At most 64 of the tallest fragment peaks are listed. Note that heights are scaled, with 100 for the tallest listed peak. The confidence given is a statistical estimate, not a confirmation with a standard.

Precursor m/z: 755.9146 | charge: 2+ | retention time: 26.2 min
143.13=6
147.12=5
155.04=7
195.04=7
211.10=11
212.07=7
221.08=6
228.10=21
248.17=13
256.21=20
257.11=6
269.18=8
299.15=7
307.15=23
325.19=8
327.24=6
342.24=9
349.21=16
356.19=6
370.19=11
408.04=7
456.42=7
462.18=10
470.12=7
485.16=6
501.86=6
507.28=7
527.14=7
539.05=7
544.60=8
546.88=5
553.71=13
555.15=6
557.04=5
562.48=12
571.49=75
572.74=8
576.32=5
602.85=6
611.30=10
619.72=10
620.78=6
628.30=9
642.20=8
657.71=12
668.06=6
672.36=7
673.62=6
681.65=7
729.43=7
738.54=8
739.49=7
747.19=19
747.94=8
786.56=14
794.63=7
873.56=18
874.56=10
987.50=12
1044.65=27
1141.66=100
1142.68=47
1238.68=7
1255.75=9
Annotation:
147.12  y1 +K
248.17  y2 +T
349.21  y3 +T
462.18  y4 +L
672.36  y6 +PL
729.43  y7 +G
786.56  y8 +G
873.56  y9 +S
987.50  y10 +N
1044.65  y11 +G
1141.66  y12 +P
571.49  y12^2
1255.75  y13 +N
628.30  y13^2
143.13  b2 +AA
256.21  b3 +I
370.19  b4 +N
562.48  y12-18^2
1238.68  y13-17
507.28  b6-17
228.10  a3
342.24  a4
747.19  parent-18^2
874.56  y9 13C
1142.68  y12 13C
Sequence: AAINPGNSGGPLLTTK (very strong)
Formula: C65H111N19O22
Calculated mass: 1509.8151 Da
Error: -0.3 ppm
Share of listed intensity explained: 62%
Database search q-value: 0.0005
Protein match: Peptidase S1 and S6 chymotrypsin/Hap (Ccel_1719, B8I2S7)
Protein's organism: Ruminiclostridium cellulolyticum
Observed mass: 1509.815 Da
Order not shown by the fragments: P11-L12

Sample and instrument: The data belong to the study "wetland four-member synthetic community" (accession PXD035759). Proteolysis: trypsin. Run on LTQ Orbitrap Elite, fragmented with HCD. Fragment tolerance: 0.5 m/z.